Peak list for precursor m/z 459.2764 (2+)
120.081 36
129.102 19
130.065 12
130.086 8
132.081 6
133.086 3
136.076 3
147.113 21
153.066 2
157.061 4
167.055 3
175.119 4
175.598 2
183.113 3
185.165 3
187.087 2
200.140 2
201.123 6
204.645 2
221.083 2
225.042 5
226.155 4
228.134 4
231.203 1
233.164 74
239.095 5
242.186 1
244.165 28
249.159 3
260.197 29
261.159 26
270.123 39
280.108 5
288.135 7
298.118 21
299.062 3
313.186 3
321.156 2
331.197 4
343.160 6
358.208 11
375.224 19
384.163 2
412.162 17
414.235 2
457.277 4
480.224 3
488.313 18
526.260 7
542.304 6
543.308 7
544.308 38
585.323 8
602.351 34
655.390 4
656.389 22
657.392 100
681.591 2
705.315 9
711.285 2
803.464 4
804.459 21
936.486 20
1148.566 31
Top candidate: LFLSVNPK
Reliability: firm, 99%
Mods: none | Elemental formula: C44H72N10O11 | Calculated mass: 916.5382 Da | Error: +0.0 ppm | Bonds covered: 7 of 7 | Residues the ladder does not order: none
Peak labels:
120.08,immonium F
129.10,y1-H2O
130.09,y1-NH3
147.11,y1
183.11,int(LS-H2O)
201.12,int(LS)
226.16,y2-H2O
233.16,a2
244.17,y2
261.16,b2
358.21,y3
414.24,int(LSVN)
457.28,y4
544.31,y5
657.39,y6
804.46,y7

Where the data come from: Origin (species): Arabidopsis thaliana. The sample: strain: Col-0; extract: anti-YFP co-immunoprecipitate. The peptides come from proteins digested with trypsin. The mass spectrometer was Q Exactive. The software merged each recognised isotope cluster into one peak at charge 1.